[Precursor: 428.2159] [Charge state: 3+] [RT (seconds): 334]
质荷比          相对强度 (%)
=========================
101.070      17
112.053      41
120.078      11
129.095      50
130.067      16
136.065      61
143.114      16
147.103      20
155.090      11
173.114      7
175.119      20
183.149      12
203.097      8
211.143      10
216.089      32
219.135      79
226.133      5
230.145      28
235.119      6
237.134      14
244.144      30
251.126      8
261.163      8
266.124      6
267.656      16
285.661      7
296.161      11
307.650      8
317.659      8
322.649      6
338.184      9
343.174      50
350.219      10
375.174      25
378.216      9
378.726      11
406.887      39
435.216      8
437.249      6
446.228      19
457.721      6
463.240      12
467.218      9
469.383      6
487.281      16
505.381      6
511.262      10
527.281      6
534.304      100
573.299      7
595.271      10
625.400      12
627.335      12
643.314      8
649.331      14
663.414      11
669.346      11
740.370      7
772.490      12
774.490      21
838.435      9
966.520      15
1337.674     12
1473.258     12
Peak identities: 175.119 y1+ | 237.134 b2+ | 244.144 b4++ | 267.656 y4++ | 317.659 b5++ | 338.184 y2+ | 350.219 b3+ | 375.174 b6++ | 406.887 p-CH4SO+++ | 435.216 y7-CH4SO++ | 437.249 y3+ | 467.218 y7++ | 487.281 b4+ | 534.304 y4+ | 573.299 y9++ | 649.331 y5+
ID: HVLHM[Oxidation]DPVYR (0.99)
Modifications: oxidation on M5 | Formula: C57H87N17O15S | Bonds covered: 9 of 9 | Order taken from the database: none

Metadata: Proteins were proteolysed with trypsin.